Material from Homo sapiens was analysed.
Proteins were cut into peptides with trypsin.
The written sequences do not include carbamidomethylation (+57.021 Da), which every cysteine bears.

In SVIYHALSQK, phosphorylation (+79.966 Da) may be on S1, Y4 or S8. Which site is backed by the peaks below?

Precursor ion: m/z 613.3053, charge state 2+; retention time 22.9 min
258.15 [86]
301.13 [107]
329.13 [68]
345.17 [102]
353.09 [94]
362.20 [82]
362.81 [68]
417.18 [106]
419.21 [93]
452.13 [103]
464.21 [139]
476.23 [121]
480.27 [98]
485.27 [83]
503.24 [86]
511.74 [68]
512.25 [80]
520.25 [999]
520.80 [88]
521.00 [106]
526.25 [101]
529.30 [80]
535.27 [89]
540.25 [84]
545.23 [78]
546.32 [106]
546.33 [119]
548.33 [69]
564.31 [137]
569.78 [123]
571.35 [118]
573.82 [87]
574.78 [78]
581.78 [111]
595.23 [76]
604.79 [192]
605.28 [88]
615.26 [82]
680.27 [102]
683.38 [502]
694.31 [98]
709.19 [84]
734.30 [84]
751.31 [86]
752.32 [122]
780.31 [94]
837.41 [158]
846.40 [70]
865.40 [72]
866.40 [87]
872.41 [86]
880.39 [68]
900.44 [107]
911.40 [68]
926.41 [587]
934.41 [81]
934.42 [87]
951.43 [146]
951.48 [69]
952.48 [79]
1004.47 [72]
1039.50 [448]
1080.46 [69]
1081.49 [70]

The modification lies on Y4, hence SVIY(ph)HALSQK. Ion(s) y8^2+ at 520.25, y7 at 926.41 and y8 at 1039.50: match for Y4, no match for S1. A modification at Y4 accounts for y5 at 546.33, b5 at 680.27 and y6 at 683.38, whereas one at S8 does not.

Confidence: 99%
Matched peaks: y3 (362.20) | y5 (546.33) | y6 (683.38) | y7 (926.41) | y8 (1039.50) | y8^2+ (520.25) | y9^2+ (569.78) | b5 (680.27) | b6 (751.31) | b8 (951.43) | b8^2+ (476.23) | b9^2+ (540.25) | y3-17 (345.17) | y5-17 (529.30) | y8-17^2+ (511.74) | b7-18 (846.40) | precursor-98^2+ (564.31) | precursor-17^2+ (604.79) | internal-Y(ph)HA (452.13)